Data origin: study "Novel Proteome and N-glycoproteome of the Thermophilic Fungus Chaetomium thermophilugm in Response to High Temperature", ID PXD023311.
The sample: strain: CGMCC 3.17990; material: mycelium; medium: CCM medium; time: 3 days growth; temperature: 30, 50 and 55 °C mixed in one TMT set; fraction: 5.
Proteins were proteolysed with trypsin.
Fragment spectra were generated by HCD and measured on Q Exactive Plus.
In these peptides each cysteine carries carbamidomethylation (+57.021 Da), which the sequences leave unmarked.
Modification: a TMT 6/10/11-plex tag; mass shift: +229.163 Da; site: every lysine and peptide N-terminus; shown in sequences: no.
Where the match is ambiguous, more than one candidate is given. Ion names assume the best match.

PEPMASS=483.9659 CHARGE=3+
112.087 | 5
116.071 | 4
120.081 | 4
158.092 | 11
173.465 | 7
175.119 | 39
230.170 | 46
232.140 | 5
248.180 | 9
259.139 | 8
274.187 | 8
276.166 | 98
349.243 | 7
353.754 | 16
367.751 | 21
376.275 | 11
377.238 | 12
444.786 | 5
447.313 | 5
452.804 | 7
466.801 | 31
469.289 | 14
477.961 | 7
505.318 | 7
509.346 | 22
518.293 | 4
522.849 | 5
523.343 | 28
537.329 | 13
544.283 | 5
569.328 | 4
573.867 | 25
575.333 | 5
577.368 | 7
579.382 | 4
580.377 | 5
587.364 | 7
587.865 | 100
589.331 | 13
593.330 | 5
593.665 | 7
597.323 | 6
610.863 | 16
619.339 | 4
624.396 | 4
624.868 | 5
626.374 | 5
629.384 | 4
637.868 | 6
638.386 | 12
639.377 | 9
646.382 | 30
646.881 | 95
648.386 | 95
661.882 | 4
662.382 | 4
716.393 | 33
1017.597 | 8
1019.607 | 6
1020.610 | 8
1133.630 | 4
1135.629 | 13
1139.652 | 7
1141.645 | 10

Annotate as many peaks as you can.
587.865 is b6++; 276.166 is y2; 230.170 is tag ion; 175.119 is y1; 716.393 is y6; 466.801 is b4++; 523.343 is b5++; 367.751 is b2++; 537.329 is y7++; 638.386 is b7++; 377.238 is b1; 158.092 is y1-NH3; 259.139 is y2-NH3; 477.961 is parent-H2O+++; 349.243 is a1; 112.087 is imm. R-NH3; 120.081 is imm. F; 619.339 is y5; 518.293 is y4; 629.384 is b7-H2O++

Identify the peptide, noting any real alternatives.
FKPTIETR (high, 99%)

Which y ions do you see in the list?
y1, y2, y4, y5, y6 and y7.

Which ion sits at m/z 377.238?
The signal at m/z 377.238 is annotated b1: the first residue (F), charge 1+.

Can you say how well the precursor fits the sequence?
Theoretical m/z = 483.9658, thus error = +0.1 ppm.

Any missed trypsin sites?
Zero.